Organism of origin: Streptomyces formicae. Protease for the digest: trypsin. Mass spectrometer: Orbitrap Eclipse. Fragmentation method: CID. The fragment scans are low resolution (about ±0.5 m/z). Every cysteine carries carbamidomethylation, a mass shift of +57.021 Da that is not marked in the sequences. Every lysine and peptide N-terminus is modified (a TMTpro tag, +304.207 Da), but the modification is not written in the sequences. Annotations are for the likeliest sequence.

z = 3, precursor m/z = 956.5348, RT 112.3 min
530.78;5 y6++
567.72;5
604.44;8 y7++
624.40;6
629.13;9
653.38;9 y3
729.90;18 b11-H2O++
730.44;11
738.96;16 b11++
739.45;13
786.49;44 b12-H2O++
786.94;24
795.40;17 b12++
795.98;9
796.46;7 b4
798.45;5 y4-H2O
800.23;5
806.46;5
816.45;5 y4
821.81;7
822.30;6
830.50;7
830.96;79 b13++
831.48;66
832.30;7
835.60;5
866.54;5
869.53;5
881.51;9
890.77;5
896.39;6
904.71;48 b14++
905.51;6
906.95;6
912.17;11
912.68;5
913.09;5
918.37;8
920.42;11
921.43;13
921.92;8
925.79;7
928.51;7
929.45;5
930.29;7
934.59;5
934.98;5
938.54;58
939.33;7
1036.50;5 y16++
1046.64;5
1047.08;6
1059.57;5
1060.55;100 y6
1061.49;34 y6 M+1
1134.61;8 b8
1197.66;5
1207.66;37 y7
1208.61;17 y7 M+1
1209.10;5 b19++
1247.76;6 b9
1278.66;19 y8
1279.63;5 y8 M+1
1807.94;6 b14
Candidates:
1. YINTPAGIIQTLAFPFYDSK	0.90
Molecular formula: C124[13C]14H209N25[15N]4O36 | Explained intensity: 55% | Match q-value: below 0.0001 | Precursor neutral mass: 2866.583 Da | Order taken from the database: Y1-T4, P5-I8, Q10-T11, P15-F16, D18-S19